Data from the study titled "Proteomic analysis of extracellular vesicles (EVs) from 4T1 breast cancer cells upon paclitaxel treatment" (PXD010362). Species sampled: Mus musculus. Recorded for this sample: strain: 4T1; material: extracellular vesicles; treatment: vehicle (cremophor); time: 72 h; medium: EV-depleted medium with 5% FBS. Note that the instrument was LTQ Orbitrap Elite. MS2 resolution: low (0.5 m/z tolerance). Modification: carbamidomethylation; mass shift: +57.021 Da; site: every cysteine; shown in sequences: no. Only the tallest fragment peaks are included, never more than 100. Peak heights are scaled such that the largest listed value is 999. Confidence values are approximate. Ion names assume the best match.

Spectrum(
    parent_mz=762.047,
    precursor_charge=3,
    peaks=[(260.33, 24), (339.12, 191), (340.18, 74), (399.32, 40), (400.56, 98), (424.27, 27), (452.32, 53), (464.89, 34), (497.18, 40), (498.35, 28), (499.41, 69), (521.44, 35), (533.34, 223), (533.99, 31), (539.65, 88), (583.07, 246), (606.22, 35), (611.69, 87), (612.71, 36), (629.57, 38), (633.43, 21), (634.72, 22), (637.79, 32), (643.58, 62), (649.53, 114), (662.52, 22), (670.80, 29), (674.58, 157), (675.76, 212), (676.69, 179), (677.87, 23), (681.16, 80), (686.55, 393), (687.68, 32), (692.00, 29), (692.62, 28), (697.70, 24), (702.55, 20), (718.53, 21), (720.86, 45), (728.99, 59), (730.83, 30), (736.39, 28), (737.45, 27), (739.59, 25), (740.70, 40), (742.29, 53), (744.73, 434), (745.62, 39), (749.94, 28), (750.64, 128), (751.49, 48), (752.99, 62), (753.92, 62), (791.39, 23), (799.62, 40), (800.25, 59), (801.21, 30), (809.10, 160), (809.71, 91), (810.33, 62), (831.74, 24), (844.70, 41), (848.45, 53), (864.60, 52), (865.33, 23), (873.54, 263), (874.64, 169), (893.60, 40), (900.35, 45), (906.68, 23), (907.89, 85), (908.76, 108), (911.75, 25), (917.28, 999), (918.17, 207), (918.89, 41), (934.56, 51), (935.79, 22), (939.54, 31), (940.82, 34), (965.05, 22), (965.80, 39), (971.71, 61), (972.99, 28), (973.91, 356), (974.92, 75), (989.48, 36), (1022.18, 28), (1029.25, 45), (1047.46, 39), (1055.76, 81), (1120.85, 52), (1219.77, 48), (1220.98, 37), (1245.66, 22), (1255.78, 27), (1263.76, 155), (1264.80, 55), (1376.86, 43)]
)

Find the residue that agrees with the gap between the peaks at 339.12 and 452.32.
It works out to 113.20, which fits leucine or isoleucine (L/I) (residue mass 113.08).

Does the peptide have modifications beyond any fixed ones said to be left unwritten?
Yes. Modification list: ammonia loss on the N-terminus.

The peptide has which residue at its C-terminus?
Residue: arginine (R).

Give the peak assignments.
339.12: b3, 400.56: y7^2, 452.32: b4, 499.41: y4, 533.34: y9^2, 539.65: y13^3, 583.07: y10^2, 611.69: y15^3, 649.53: y16^3, 675.76: y11^2, 744.73: y12^2, 809.10: y13^2, 873.54: y14^2, 907.89: y15-H2O^2, 917.28: y15^2, 934.56: b8, 973.91: y16^2, 1055.76: b18^2

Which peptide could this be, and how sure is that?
{"[Ammonia-loss]-QVQLSEEHWVHESGRPVQR": "99%"}

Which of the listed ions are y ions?
y4, y7, y9, y10, y11, y12, y13, y14, y15 and y16.

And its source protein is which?
Basement membrane-specific heparan sulfate proteoglycan core protein (Hspg2, Q05793), residues 661 to 679.